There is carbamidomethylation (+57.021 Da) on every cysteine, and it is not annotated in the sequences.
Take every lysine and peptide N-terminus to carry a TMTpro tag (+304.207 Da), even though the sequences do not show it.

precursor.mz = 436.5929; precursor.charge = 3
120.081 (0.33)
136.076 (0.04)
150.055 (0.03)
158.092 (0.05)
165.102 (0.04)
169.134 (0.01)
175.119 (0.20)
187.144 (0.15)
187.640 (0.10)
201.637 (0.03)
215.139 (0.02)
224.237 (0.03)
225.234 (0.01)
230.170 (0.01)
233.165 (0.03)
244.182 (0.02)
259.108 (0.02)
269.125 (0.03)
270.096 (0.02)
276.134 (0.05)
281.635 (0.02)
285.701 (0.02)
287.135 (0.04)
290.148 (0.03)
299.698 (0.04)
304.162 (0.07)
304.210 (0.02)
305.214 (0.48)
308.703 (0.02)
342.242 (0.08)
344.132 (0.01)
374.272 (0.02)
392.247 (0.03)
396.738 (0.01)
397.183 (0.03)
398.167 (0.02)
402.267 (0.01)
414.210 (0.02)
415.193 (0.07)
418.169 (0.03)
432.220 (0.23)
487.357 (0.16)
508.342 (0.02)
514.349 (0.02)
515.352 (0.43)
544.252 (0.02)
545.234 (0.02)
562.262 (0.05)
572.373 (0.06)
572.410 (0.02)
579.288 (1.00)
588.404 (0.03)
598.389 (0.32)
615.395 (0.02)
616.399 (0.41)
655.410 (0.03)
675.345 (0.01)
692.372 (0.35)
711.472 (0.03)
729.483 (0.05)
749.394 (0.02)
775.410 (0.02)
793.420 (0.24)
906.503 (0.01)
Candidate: PITIFQER [secure, 99%]
Modifications: only the fixed ones | Formula: C54[13C]7H99N13[15N]2O16 | Theoretical neutral mass: 1306.7570 Da | Matched intensity: 84% | Backbone bonds with an ion: 7 of 7 | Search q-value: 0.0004 | Measured neutral mass: 1306.757 Da
Assigned peaks: 175.119 y(1); 304.162 y(2); 432.220 y(3); 579.288 y(4); 290.148 y(4)^2+; 692.372 y(5); 793.420 y(6); 906.503 y(7); 402.267 b(1); 515.352 b(2); 616.399 b(3); 729.483 b(4); 158.092 y(1)-NH3; 287.135 y(2)-NH3; 414.210 y(3)-H2O; 415.193 y(3)-NH3; 562.262 y(4)-NH3; 281.635 y(4)-NH3^2+; 675.345 y(5)-NH3; 775.410 y(6)-H2O; 598.389 b(3)-H2O; 711.472 b(4)-H2O; 374.272 a(1); 487.357 a(2); 588.404 a(3); 187.144 internal IT-CO; 215.139 internal IT; 276.134 internal FQ; 120.081 imm F; 305.214 whole tag

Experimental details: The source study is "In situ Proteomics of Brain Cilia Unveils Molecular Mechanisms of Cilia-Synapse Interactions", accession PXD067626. This sample is of Mus musculus origin. Sample conditions: extract: streptavidin-enriched biotinylated proteins; fraction: fraction 9. The digest was prepared with trypsin. Frag. method: HCD.